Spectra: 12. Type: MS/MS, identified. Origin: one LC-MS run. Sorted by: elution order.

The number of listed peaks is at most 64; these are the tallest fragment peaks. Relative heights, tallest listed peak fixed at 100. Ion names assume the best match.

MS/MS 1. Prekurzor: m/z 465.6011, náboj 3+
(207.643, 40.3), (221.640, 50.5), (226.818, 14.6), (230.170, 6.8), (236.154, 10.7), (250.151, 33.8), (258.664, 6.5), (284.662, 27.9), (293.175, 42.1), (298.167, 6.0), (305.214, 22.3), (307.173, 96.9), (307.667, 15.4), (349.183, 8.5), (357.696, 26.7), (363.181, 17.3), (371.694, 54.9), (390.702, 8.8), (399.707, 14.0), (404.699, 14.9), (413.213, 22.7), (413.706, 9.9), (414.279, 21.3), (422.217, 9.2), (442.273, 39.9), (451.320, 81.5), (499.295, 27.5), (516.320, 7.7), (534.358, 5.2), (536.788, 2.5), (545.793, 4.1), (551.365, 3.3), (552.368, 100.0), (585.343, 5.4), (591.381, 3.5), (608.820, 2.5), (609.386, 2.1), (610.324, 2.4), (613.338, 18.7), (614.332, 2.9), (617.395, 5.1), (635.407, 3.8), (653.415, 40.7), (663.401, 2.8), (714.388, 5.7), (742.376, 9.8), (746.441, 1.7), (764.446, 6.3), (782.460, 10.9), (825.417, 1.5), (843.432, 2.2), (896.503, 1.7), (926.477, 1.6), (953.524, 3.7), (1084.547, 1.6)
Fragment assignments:
y1 +K[TMTpro]: 451.32
y2 +T: 552.37
y3 +T: 653.42
y4 +E: 782.46
y5 +N: 896.50
y6 +G: 953.52
b1 +[TMTpro]-H: 442.27
b1^2: 221.64
b2 +G: 499.30
b2^2: 250.15
b3 +N: 613.34
b3^2: 307.17
b4 +E: 742.38
b4^2: 371.69
b5 +T: 843.43
b5^2: 422.22
y2-H2O: 534.36
y3-H2O: 635.41
y4-H2O: 764.45
b3-H2O^2: 298.17
b4-NH3^2: 363.18
b5-H2O: 825.42
b5-H2O^2: 413.21
b5-NH3^2: 413.71
a1: 414.28
a3: 585.34
a4: 714.39
whole tag: 305.21
Best hit: [TMTpro]-HGNETTK[TMTpro] - high, 99%
Elemental formula: C47[13C]14H101N13[15N]4O19; Theoretical neutral mass: 1393.7811 Da; Precursor neutral mass: 1393.781 Da

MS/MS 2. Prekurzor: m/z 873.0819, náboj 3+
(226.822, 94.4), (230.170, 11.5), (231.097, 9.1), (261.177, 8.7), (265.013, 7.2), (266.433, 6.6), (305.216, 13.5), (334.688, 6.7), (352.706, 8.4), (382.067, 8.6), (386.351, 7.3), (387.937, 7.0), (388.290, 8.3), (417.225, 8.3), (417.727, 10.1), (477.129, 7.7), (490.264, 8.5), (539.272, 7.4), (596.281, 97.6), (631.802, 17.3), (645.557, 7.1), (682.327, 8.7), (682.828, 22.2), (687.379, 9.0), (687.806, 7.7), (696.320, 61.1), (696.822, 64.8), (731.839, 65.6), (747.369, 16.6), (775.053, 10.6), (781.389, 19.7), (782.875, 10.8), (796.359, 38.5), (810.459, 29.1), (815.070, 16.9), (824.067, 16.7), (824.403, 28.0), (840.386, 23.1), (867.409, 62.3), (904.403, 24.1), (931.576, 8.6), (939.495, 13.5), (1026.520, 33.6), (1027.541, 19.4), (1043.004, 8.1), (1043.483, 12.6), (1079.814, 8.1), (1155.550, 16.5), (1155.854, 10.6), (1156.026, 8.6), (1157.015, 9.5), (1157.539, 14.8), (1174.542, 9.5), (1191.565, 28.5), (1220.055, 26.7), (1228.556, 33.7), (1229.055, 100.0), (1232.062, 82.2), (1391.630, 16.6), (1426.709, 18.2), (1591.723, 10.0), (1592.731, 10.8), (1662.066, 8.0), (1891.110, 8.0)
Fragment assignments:
y4: 810.46
y5 +E: 939.50
y6 +S: 1026.52
y7 +E: 1155.55
y10 +AEA: 1426.71
b3^2 +[TMTpro]-NRE: 352.71
b4^2 +E: 417.23
b7 +END: 1191.57
b7^2: 596.28
b8^2 +A: 631.80
b9 +E: 1391.63
b9^2: 696.32
b10^2 +A: 731.84
b11 +E: 1591.72
b11^2: 796.36
b13^2 +SE: 904.40
b3-NH3: 687.38
b7-NH3: 1174.54
b9-NH3^2: 687.81
precursor-NH3^3: 867.41
TE internal: 231.10
whole tag: 305.22
b9^2 13C: 696.82
b11 13C: 1592.73
Best hit: [TMTpro]-NREEENDAEAESEK[TMTpro]TEE - high, 99%
Elemental formula: C93[13C]14H171N25[15N]4O46; Theoretical neutral mass: 2616.2284 Da; Precursor neutral mass: 2616.224 Da

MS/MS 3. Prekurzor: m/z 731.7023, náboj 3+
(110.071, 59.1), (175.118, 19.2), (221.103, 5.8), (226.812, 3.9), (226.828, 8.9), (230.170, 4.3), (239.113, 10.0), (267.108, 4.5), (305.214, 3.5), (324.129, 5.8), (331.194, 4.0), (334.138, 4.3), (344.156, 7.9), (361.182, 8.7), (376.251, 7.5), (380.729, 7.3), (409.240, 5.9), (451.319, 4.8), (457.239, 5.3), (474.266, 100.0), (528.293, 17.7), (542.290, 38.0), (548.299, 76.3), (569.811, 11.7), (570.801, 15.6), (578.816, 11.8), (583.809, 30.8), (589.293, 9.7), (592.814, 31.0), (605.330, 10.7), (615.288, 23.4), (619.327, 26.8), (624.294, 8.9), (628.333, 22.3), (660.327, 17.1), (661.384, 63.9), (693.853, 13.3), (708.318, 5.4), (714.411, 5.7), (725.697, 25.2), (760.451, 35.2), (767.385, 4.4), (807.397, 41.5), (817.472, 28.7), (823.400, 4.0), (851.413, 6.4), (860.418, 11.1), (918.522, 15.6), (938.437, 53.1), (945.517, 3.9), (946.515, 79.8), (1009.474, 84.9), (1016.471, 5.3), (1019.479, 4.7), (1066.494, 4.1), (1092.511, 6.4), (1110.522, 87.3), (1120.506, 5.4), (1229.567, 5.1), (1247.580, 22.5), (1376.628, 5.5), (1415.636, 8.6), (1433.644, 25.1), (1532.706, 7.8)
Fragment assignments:
y1 +R: 175.12
y3 +GE: 361.18
y4 +I: 474.27
y5 +D: 589.29
y6 +A: 660.33
y7 +F: 807.40
y8 +M: 938.44
y9 +A: 1009.47
y10 +T: 1110.52
y11 +H: 1247.58
y11^2: 624.29
y12 +E: 1376.63
y13 +G: 1433.64
y14 +V: 1532.71
y15^2 +I: 823.40
b1 +[TMTpro]-A: 376.25
b3 +GD: 548.30
b4 +I: 661.38
b5 +V: 760.45
b6 +G: 817.47
b7 +E: 946.52
b8^2 +H: 542.29
b9^2 +T: 592.81
b10^2 +A: 628.33
b11^2 +M: 693.85
b12^2 +F: 767.39
b14^2 +AD: 860.42
y3-NH3: 344.16
y4-NH3: 457.24
y10-H2O: 1092.51
y11-H2O: 1229.57
y11-H2O^2: 615.29
y13-H2O: 1415.64
y13-H2O^2: 708.32
b9-H2O^2: 583.81
b10-H2O^2: 619.33
b14-H2O^2: 851.41
a7: 918.52
precursor-H2O^3: 725.70
HT-H2O internal: 221.10
HT internal: 239.11
EH internal: 267.11
GEH internal: 324.13
FAD internal: 334.14
H immonium: 110.07
whole tag: 305.21
Best hit: [TMTpro]-AGDIVGEHTAMFADIGER - high, 99%
Elemental formula: C88[13C]7H150N24[15N]2O31S; Theoretical neutral mass: 2192.0857 Da; Precursor neutral mass: 2192.085 Da

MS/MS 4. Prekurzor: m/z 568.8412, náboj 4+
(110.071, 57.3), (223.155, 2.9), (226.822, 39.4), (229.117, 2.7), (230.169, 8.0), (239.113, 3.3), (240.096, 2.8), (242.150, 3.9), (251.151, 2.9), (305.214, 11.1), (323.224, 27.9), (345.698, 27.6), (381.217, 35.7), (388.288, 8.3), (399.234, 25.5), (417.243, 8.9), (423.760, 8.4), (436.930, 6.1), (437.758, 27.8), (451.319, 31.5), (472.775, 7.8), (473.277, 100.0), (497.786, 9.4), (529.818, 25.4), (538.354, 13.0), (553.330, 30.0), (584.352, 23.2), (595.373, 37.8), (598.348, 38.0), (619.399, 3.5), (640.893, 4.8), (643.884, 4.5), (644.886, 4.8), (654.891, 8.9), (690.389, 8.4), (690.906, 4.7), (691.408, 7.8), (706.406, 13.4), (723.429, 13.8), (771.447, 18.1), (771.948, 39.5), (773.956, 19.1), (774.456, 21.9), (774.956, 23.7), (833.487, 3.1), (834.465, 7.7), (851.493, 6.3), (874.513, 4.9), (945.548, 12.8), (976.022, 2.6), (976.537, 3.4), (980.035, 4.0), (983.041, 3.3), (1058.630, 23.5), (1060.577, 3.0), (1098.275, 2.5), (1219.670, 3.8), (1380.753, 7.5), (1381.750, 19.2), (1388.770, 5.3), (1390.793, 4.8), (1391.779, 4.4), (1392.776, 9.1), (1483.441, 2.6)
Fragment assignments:
y1 +K[TMTpro]: 451.32
y2 +S: 538.35
y3 +G: 595.37
y4 +Q: 723.43
y5 +Q: 851.49
b2 +[TMTpro]-TF: 553.33
b3 +H: 690.39
b3^2: 345.70
b4^2 +A: 381.22
b5 +L: 874.51
b5^2: 437.76
b6 +A: 945.55
b6^2: 473.28
b7 +L: 1058.63
b7^2: 529.82
b8^2 +H: 598.35
b8^3: 399.23
b9^2 +I: 654.89
b9^3: 436.93
y4-NH3: 706.41
y5-H2O: 833.49
y5-NH3: 834.47
y5-H2O^2: 417.24
y10-NH3^2: 691.41
LH-CO internal: 223.16
IQ internal: 242.15
LH internal: 251.15
H immonium: 110.07
whole tag: 305.21
Best hit: [TMTpro]-TFHALALHIIQQGSK[TMTpro] - high, 99%
Elemental formula: C92[13C]14H172N24[15N]4O26; Theoretical neutral mass: 2271.3349 Da; Precursor neutral mass: 2271.336 Da

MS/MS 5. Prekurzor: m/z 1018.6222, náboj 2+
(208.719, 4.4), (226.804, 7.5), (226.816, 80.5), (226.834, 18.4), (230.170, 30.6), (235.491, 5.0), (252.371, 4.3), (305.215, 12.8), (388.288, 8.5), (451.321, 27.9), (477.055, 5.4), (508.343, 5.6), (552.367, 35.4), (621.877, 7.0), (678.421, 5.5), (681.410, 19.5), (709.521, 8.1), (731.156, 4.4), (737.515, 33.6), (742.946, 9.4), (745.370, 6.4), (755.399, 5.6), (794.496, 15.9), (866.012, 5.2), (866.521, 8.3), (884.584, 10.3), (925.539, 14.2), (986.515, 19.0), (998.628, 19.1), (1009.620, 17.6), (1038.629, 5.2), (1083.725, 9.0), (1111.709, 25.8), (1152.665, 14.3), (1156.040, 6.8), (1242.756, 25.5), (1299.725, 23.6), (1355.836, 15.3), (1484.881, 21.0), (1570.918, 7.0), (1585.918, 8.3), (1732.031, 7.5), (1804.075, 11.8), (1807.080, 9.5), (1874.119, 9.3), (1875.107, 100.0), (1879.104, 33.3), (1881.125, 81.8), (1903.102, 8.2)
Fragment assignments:
y1 +K[TMTpro]: 451.32
y2 +T: 552.37
y3 +E: 681.41
y4 +L: 794.50
y5 +M: 925.54
y6 +L: 1038.63
y7 +N: 1152.67
y8 +F: 1299.73
b1 +[TMTpro]-K[TMTpro]: 737.52
b2 +F: 884.58
b3 +N: 998.63
b4 +L: 1111.71
b5 +M: 1242.76
b5^2: 621.88
b6 +L: 1355.84
b6^2: 678.42
b7 +E: 1484.88
b7^2: 742.95
b8 +T: 1585.92
a1: 709.52
precursor-H2O^2: 1009.62
whole tag: 305.22
Best hit: [TMTpro]-K[TMTpro]FNLMLETK[TMTpro] - high, 99%
Elemental formula: C75[13C]21H161N15[15N]6O23S; Theoretical neutral mass: 2035.2322 Da; Precursor neutral mass: 2035.230 Da

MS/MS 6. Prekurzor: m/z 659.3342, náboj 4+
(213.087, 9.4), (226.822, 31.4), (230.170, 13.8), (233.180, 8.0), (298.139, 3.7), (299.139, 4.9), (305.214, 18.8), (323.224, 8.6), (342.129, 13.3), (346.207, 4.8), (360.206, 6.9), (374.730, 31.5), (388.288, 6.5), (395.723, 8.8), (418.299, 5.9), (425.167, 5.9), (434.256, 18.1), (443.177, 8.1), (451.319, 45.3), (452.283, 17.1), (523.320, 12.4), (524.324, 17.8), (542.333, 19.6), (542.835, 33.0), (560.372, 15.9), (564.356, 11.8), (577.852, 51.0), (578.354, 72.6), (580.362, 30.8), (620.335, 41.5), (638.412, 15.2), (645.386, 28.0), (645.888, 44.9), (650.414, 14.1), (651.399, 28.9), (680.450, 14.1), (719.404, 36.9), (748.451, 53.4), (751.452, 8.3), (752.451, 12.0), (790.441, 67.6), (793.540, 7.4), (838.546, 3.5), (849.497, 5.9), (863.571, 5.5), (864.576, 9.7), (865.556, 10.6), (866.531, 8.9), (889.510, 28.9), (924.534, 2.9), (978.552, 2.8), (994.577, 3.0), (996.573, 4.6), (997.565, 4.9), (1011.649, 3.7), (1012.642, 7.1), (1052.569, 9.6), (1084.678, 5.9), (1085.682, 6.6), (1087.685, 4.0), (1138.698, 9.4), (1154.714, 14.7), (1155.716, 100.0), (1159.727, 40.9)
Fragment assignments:
y1 +K[TMTpro]: 451.32
y2 +E: 580.36
y3 +A: 651.40
y4 +P: 748.45
y4^2: 374.73
y5 +T: 849.50
b1 +[TMTpro]-E: 434.26
b2 +W: 620.34
b3 +V: 719.40
b4 +A: 790.44
b5 +V: 889.51
b6 +Y: 1052.57
PAE internal: 298.14
PDE internal: 342.13
PDET internal: 443.18
whole tag: 305.21
Best hit: [TMTpro]-EWVAVYYDNPDETPAEK[TMTpro] - high, 99%
Elemental formula: C108[13C]14H178N22[15N]4O38; Theoretical neutral mass: 2633.3146 Da; Precursor neutral mass: 2633.308 Da

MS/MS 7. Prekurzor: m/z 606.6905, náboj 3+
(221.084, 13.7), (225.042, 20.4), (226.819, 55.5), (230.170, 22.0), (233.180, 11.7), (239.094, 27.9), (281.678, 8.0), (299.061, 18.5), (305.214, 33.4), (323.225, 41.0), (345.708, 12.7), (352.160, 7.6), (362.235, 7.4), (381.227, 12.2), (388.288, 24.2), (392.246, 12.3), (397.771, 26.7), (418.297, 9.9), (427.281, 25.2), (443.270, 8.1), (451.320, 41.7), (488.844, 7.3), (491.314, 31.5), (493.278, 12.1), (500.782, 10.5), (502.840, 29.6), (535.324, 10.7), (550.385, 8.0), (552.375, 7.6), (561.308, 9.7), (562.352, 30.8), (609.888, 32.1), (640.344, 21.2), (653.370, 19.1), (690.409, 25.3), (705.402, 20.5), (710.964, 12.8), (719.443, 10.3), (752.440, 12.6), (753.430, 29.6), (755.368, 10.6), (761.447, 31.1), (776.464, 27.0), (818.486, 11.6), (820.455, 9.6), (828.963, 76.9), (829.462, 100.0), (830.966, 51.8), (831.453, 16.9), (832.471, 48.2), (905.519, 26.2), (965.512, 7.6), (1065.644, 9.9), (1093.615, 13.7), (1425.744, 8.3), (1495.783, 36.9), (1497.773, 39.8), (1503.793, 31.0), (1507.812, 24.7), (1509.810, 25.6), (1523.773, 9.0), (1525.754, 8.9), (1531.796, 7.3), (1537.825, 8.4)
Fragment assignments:
y1 +K[TMTpro]: 451.32
y2 +V: 550.39
y4^2 +RF: 427.28
y6 +PD: 1065.64
b1 +[TMTpro]-G: 362.24
b2 +M: 493.28
b3 +F: 640.34
b4 +L: 753.43
b6 +PD: 965.51
b7^2 +R: 561.31
b5-H2O: 832.47
whole tag: 305.21
Best hit: [TMTpro]-GMFLPDRFVK[TMTpro] - high, 99%
Elemental formula: C73[13C]14H138N16[15N]4O19S; Theoretical neutral mass: 1817.0519 Da; Precursor neutral mass: 1817.050 Da

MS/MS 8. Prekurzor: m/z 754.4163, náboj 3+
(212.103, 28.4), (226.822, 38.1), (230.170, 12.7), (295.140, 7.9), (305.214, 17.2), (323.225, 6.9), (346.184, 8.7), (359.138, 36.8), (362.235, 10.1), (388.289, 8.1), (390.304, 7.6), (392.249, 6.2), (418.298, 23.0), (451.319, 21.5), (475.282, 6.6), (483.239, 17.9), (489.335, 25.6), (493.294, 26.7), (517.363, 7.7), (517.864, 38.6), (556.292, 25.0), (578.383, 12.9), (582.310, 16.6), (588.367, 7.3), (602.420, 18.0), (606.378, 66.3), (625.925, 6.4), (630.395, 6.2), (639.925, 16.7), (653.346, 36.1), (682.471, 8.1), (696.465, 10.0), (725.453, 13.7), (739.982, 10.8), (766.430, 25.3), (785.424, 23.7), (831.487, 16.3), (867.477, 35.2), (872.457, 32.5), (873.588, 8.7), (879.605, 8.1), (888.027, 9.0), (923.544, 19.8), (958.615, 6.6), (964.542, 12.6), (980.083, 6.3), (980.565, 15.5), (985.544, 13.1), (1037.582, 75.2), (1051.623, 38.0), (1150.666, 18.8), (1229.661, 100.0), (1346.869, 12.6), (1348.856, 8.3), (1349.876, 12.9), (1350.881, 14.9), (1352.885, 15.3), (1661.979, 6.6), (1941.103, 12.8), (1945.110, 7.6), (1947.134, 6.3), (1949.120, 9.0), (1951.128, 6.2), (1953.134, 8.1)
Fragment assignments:
y3 +NGR: 346.18
y4 +H: 483.24
y5 +V: 582.31
y6 +A: 653.35
y7 +I: 766.43
y8 +T: 867.48
y9 +L: 980.57
y10 +G: 1037.58
y11 +I: 1150.67
b1 +[TMTpro]-S: 392.25
b2 +T: 493.29
b3 +I: 606.38
b6 +FPN: 964.54
b2-H2O: 475.28
b3-H2O: 588.37
a3: 578.38
PNM[Oxidation] internal: 359.14
whole tag: 305.21
Best hit: [TMTpro]-STIFPNM[Oxidation]IGLTIAVHNGR - high, 99%
Elemental formula: C94[13C]7H166N26[15N]2O28S; Theoretical neutral mass: 2260.2323 Da; Precursor neutral mass: 2260.227 Da
Another precursor seems to contribute: [TMTpro]-LAIK[TMTpro]PFISPASNQIR [z=3] - b2 489.34, b3 602.42, y7 785.42, y8 872.46, y9 985.54, y11 1229.66

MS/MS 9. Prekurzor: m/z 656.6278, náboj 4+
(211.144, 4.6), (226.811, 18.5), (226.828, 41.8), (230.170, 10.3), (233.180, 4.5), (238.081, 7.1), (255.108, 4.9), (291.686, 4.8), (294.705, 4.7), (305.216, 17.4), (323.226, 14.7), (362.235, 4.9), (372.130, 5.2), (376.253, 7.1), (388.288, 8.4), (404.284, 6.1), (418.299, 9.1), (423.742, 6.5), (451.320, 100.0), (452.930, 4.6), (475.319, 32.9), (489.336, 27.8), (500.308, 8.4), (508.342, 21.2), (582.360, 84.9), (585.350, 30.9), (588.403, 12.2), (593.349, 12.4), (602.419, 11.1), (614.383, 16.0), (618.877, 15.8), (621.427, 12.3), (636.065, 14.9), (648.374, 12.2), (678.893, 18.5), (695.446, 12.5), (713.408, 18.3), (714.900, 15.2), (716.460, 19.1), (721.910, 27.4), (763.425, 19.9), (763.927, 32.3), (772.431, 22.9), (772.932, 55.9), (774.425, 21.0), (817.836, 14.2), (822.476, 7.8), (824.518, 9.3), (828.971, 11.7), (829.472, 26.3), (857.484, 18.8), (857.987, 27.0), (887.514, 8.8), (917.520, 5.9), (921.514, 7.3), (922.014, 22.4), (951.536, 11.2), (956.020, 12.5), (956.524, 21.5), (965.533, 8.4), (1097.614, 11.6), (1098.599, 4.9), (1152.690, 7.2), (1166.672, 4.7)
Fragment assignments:
y1 +K[TMTpro]: 451.32
y2 +M: 582.36
y2^2: 291.69
y3 +L: 695.45
b5^2: 423.74
b8^2 +PLL: 585.35
b10^2 +WS: 721.91
b11^2 +T: 772.43
b12^2 +L: 828.97
b13^2 +G: 857.48
b14^2 +Q: 921.51
b11-H2O^2: 763.43
b11-NH3^2: 763.93
b15-H2O^2: 956.02
b15-NH3^2: 956.52
PL internal: 211.14
whole tag: 305.22
b13^2 13C: 857.99
Best hit: [TMTpro]-NVGDRPLLWSTLGQSLMK[TMTpro] - high, 98%
Elemental formula: C105[13C]14H197N27[15N]4O32S; Theoretical neutral mass: 2622.4813 Da; Precursor neutral mass: 2622.482 Da

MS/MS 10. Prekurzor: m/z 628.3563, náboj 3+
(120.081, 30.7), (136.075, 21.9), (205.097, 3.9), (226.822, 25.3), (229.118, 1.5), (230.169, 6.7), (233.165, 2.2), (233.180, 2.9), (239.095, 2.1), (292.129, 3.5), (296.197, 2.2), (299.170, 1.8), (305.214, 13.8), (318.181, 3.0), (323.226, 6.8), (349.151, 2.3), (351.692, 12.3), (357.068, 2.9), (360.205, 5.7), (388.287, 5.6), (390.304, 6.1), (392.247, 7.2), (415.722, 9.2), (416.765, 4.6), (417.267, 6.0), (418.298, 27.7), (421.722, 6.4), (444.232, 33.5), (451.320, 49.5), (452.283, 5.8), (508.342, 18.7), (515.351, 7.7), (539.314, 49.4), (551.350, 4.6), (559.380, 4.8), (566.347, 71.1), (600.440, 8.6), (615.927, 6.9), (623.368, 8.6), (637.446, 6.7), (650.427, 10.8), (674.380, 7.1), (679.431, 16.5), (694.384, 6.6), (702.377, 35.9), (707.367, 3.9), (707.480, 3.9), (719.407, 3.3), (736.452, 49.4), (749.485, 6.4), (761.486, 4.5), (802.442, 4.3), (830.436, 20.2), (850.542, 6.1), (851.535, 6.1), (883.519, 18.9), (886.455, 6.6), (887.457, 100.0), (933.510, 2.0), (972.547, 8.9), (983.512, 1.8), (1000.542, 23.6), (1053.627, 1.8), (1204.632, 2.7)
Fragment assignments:
y1 +K[TMTpro]: 451.32
y2 +D: 566.35
y3 +L: 679.43
y4 +G: 736.45
y5 +F: 883.52
y7 +GL: 1053.63
b1 +[TMTpro]-S: 392.25
b2 +F: 539.31
b3 +Y: 702.38
b4 +Q: 830.44
b5 +G: 887.46
b6 +L: 1000.54
b8 +FG: 1204.63
b6-NH3: 983.51
a3: 674.38
a4: 802.44
a6: 972.55
FG internal: 205.10
LD internal: 229.12
YQ internal: 292.13
QGL internal: 299.17
GLF internal: 318.18
YQG internal: 349.15
F immonium: 120.08
Y immonium: 136.08
whole tag: 305.21
Best hit: [TMTpro]-SFYQGLFGLDK[TMTpro] - high, 99%
Elemental formula: C77[13C]14H137N15[15N]4O23; Theoretical neutral mass: 1882.0486 Da; Precursor neutral mass: 1882.047 Da

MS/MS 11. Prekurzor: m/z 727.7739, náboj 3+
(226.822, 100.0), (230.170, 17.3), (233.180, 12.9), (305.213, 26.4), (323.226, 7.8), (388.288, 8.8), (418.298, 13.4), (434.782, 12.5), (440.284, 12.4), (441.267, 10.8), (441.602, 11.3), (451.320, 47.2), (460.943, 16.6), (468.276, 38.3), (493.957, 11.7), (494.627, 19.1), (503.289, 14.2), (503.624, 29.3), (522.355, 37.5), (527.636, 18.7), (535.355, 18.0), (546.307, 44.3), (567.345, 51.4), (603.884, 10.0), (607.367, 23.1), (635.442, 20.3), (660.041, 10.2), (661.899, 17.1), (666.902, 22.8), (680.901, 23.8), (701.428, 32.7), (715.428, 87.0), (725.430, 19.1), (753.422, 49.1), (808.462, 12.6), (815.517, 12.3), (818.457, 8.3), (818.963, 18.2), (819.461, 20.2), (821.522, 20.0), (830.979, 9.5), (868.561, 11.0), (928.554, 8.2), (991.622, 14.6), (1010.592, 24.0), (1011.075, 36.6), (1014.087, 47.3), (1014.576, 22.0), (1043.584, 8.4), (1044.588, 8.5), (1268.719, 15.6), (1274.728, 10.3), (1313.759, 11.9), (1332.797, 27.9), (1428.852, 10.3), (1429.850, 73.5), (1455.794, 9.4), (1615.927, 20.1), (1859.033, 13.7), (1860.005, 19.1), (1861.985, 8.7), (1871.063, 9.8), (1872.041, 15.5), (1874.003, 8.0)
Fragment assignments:
y1 +K[TMTpro]: 451.32
y2 +A: 522.36
y3 +L: 635.44
y4 +W: 821.52
y8: 1313.76
b2 +[TMTpro]-MK[TMTpro]: 868.56
b2^2: 434.78
b5^2 +PFT: 607.37
b6^2 +F: 680.90
whole tag: 305.21
Best hit: [TMTpro]-MK[TMTpro]PFTFWLAK[TMTpro] - fairly high, 90%
Elemental formula: C88[13C]21H168N16[15N]6O21S; Theoretical neutral mass: 2180.3002 Da; Precursor neutral mass: 2180.300 Da

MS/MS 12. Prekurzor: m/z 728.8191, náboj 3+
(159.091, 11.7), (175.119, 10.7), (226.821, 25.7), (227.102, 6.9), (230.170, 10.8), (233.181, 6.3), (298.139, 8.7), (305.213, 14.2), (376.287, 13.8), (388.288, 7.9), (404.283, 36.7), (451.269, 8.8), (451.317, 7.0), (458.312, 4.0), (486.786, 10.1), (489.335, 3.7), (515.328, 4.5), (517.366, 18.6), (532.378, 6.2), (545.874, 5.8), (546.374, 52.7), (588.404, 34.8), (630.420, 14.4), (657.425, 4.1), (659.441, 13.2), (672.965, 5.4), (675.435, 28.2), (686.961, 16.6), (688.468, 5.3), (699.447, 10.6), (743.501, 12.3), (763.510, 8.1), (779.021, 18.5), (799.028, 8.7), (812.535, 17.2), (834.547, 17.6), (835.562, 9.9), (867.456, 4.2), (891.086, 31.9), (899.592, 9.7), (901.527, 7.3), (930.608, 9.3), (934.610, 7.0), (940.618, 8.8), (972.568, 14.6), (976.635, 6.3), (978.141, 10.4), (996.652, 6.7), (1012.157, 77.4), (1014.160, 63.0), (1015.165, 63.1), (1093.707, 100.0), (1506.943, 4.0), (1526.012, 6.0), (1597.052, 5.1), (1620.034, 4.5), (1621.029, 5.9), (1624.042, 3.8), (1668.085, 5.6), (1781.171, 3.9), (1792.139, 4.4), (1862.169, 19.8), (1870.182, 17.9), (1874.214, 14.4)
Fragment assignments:
y1 +R: 175.12
y4 +QIV: 515.33
y6 +AL: 699.45
y7 +I: 812.54
y9 +AI: 996.65
y10 +P: 1093.71
y11 +K[TMTpro]: 1526.01
y11^2: 763.51
y12 +A: 1597.05
y12^2: 799.03
y13 +A: 1668.09
y13^2: 834.55
y14 +L: 1781.17
y14^2: 891.09
b1 +[TMTpro]-V: 404.28
b2 +L: 517.37
b3 +A: 588.40
b4 +A: 659.44
b5^2 +K[TMTpro]: 546.37
b7^2 +PA: 630.42
b8^2 +I: 686.96
b9^2 +I: 743.50
b10^2 +A: 779.02
b11^2 +L: 835.56
b12^2 +Q: 899.59
a1: 376.29
LAAK[TMTpro] internal: 688.47
whole tag: 305.21
Best hit: [TMTpro]-VLAAK[TMTpro]PAIIALQIVR - high, 99%
Elemental formula: C90[13C]14H184N22[15N]4O23; Theoretical neutral mass: 2183.4379 Da; Precursor neutral mass: 2183.435 Da

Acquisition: The protein sample was treated with trypsin for digestion. MS instrument: Orbitrap Fusion Lumos.